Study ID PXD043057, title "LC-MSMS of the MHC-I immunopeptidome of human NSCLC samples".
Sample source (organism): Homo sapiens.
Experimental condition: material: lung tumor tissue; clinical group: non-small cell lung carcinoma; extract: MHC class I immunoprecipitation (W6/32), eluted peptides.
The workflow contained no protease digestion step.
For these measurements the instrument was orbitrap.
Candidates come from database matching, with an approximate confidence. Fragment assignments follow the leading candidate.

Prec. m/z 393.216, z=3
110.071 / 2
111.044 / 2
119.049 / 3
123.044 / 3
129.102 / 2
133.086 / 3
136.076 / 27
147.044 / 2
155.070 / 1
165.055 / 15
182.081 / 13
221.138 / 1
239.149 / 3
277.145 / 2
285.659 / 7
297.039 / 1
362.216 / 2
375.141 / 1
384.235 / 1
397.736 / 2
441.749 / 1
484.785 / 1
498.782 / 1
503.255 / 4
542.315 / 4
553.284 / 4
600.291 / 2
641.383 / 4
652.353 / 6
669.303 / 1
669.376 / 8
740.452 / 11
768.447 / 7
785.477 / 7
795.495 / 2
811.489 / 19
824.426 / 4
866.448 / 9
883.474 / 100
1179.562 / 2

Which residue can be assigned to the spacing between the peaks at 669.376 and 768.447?
The distance between the peaks is 99.071, which fits the residue mass of valine (V), 99.068.

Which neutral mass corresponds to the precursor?
The calculation (m/z − 1.00728) × 3 returns 1176.626 Da.

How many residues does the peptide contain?
The peptide is 9 residues long.

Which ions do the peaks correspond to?
182.081 = y1 +Y | 221.138 = b3^2 +RQR | 285.659 = b4^2 +E | 669.376 = b5 +V | 768.447 = b6 +V | 883.474 = b7 +D | 498.782 = b8^2 +L | 553.284 = b4-NH3 | 277.145 = b4-NH3^2 | 652.353 = b5-NH3 | 866.448 = b7-NH3 | 641.383 = a5 | 740.452 = a6 | 136.076 = imm(Y)

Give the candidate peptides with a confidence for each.
#1 RQREVVDLY, very high, 99%

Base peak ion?
The signal at m/z 883.474 corresponds to b7, namely the first 7 residues (RQREVVD), charge 1+.